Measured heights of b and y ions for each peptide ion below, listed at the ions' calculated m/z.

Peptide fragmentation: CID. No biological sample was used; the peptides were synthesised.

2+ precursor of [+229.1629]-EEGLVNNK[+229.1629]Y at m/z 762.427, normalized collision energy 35
359.213|27 <b1>
488.255|41 <b2>
539.339|18 <y2>
545.277|24 <b3>
653.382|23 <y3>
658.361|100 <b4>
671.890|66 <b8 2+>
757.429|3 <b5>
767.425|18 <y4>
866.493|34 <y5>
871.472|19 <b6>
979.577|11 <y6>
985.515|14 <b7>
1036.599|54 <y7>
1165.641|30 <y8>

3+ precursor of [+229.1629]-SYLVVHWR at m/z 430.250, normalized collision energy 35
175.119|4 <y1>
249.632|44 <y3 2+>
299.166|47 <y4 2+>
317.202|1 <b1>
348.701|13 <y5 2+>
361.198|41 <y2>
464.776|10 <b6 2+>
480.266|30 <b2>
498.257|100 <y3>
557.816|3 <b7 2+>
593.350|86 <b3>
597.326|70 <y4>
692.418|68 <b4>
696.394|13 <y5>
791.486|20 <b5>

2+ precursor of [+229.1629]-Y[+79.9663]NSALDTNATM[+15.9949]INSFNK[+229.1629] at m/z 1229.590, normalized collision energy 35
376.276|7 <y1>
473.200|7 <b1>
490.319|8 <y2>
587.243|6 <b2>
637.387|4 <y3>
674.275|3 <b3>
724.419|10 <y4>
745.312|6 <b4>
838.462|18 <y5>
857.438|3 <y13 2+>
858.396|13 <b5>
892.956|1 <y14 2+>
936.472|3 <y15 2+>
951.546|8 <y6>
973.423|67 <b6>
993.494|2 <y16 2+>
1074.471|6 <b7>
1098.582|7 <y7>
1188.514|100 <b8>
1199.629|26 <y8>
1259.551|7 <b9>
1270.666|9 <y9>
1360.598|3 <b10>
1384.709|4 <y10>
1485.757|29 <y11>
1507.634|1 <b11>
1600.784|5 <y12>
1620.718|4 <b12>
1713.868|2 <y13>
1734.761|2 <b13>
1871.937|2 <y15>
1968.861|2 <b15>
1985.980|3 <y16>

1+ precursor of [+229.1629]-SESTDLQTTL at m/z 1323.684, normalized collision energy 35
446.245|7 <b2>
533.277|4 <b3>
634.325|5 <b4>
749.352|100 <b5>
862.436|41 <b6>
990.494|78 <b7>
1091.542|32 <b8>
1192.589|31 <b9>

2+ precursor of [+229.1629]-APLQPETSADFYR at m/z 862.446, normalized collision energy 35
301.207|30 <b1>
398.260|3 <b2>
485.251|69 <y3>
511.344|13 <b3>
600.278|3 <y4>
639.403|64 <b4>
671.315|4 <y5>
712.346|13 <y12 2+>
758.347|8 <y6>
865.498|2 <b6>
966.546|5 <b7>
988.437|4 <y8>
1053.578|6 <b8>
1085.490|100 <y9>
1124.615|3 <b9>
1213.548|9 <y10>
1239.642|51 <b10>
1326.632|4 <y11>
1386.710|5 <b11>
1423.685|99 <y12>
1549.774|5 <b12>

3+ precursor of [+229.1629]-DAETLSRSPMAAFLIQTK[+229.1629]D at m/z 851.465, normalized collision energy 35
345.197|14 <b1>
416.234|6 <b2>
417.250|2 <y5 2+>
473.792|2 <y6 2+>
491.303|16 <y2>
501.775|19 <b7 2+>
545.277|26 <b3>
547.326|13 <y7 2+>
582.845|5 <y8 2+>
592.350|36 <y3>
593.817|14 <b9 2+>
618.363|3 <y9 2+>
646.325|11 <b4>
659.337|11 <b10 2+>
683.884|6 <y10 2+>
694.856|16 <b11 2+>
720.409|56 <y4>
730.374|62 <b12 2+>
732.410|5 <y11 2+>
759.409|22 <b5>
775.926|7 <y12 2+>
803.908|100 <b13 2+>
833.493|79 <y5>
860.451|54 <b14 2+>
897.493|9 <y14 2+>
916.993|48 <b15 2+>
946.577|25 <y6>
954.035|7 <y15 2+>
981.022|50 <b16 2+>
1002.542|8 <b7>
1004.559|30 <y16 2+>
1031.546|21 <b17 2+>
1069.080|18 <y17 2+>
1089.574|9 <b8>
1093.646|17 <y7>
1104.598|28 <y18 2+>
1164.683|10 <y8>
1186.627|3 <b9>
1210.175|1 <b18 2+>
1235.720|4 <y9>
1317.667|3 <b10>
1366.760|2 <y10>
1388.704|2 <b11>
1459.741|4 <b12>
1463.813|9 <y11>
1550.845|6 <y12>
1606.810|4 <b13>
1719.894|4 <b14>
1832.978|4 <b15>
1961.036|2 <b16>

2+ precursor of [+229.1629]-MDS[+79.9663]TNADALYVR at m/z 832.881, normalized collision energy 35
274.187|3 <y2>
361.211|6 <b1>
437.251|7 <y3>
476.238|44 <b2>
511.767|1 <y9 2+>
550.335|11 <y4>
595.266|1 <y10 2+>
621.372|100 <y5>
643.236|8 <b3>
652.780|6 <y11 2+>
736.399|12 <y6>
744.284|7 <b4>
807.436|9 <y7>
858.327|5 <b5>
921.479|8 <y8>
929.364|12 <b6>
1022.527|38 <y9>
1044.391|40 <b7>
1115.428|4 <b8>
1189.525|24 <y10>
1228.512|4 <b9>
1304.552|5 <y11>
1391.575|4 <b10>
1490.644|10 <b11>

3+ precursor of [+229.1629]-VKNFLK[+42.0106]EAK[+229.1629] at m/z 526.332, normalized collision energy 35
188.642|3 <y1 2+>
286.192|1 <b3 2+>
359.726|5 <b4 2+>
373.734|35 <y4 2+>
376.276|52 <y1>
416.268|23 <b5 2+>
430.276|14 <y5 2+>
447.313|57 <y2>
457.334|9 <b2>
501.321|100 <b6 2+>
503.810|6 <y6 2+>
560.832|3 <y7 2+>
565.842|53 <b7 2+>
571.377|6 <b3>
576.355|73 <y3>
601.361|50 <b8 2+>
718.445|8 <b4>
746.461|34 <y4>
831.529|13 <b5>
859.545|5 <y5>
1001.635|1 <b6>

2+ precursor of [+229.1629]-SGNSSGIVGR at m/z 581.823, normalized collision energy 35
175.119|11 <y1>
232.140|6 <y2>
317.202|15 <b1>
331.209|8 <y3>
374.224|7 <b2>
395.214|1 <y8 2+>
444.293|6 <y4>
488.267|20 <b3>
501.314|14 <y5>
575.299|13 <b4>
588.346|6 <y6>
662.331|15 <b5>
675.378|27 <y7>
719.352|76 <b6>
789.421|8 <y8>
832.436|100 <b7>
846.443|38 <y9>
931.505|54 <b8>
988.526|40 <b9>

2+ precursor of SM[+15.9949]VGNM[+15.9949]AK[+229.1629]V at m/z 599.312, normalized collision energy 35
235.075|16 <b2>
334.143|11 <b3>
391.165|7 <b4>
475.344|29 <y2>
482.278|100 <y7 2+>
505.208|7 <b5>
540.773|62 <b8 2+>
546.381|33 <y3>
555.796|4 <y8 2+>
652.243|11 <b6>
693.417|13 <y4>
723.280|7 <b7>
807.460|13 <y5>
864.481|49 <y6>
963.549|20 <y7>

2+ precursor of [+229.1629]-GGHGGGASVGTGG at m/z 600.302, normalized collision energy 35
234.108|10 <y3>
326.672|15 <b6 2+>
362.190|55 <b7 2+>
390.198|10 <y5>
405.706|45 <b8 2+>
455.241|25 <b9 2+>
477.230|15 <y6>
481.272|25 <b3>
483.751|100 <b10 2+>
534.275|85 <b11 2+>
538.294|15 <b4>
548.267|30 <y7>
562.786|55 <b12 2+>
652.336|15 <b6>
719.332|10 <y10>
723.374|35 <b7>
810.406|25 <b8>
909.474|40 <b9>
966.495|5 <b10>

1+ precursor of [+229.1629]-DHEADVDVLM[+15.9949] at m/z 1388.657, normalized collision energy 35
482.256|4 <b2>
611.299|10 <b3>
682.336|10 <b4>
797.363|60 <b5>
896.431|34 <b6>
1011.458|100 <b7>
1044.467|15 <y9>
1110.526|71 <b8>
1223.611|92 <b9>

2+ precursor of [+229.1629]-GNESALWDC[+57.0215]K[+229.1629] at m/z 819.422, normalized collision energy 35
287.192|3 <b1>
376.276|10 <y1>
401.235|6 <b2>
475.752|2 <y5 2+>
530.277|19 <b3>
536.306|100 <y2>
617.309|17 <b4>
619.308|2 <y8 2+>
651.333|25 <y3>
676.329|1 <y9 2+>
688.346|27 <b5>
801.430|81 <b6>
837.413|30 <y4>
950.497|17 <y5>
987.510|10 <b7>
1021.534|11 <y6>
1102.537|91 <b8>
1108.566|19 <y7>
1237.608|3 <y8>
1262.567|4 <b9>
1351.651|2 <y9>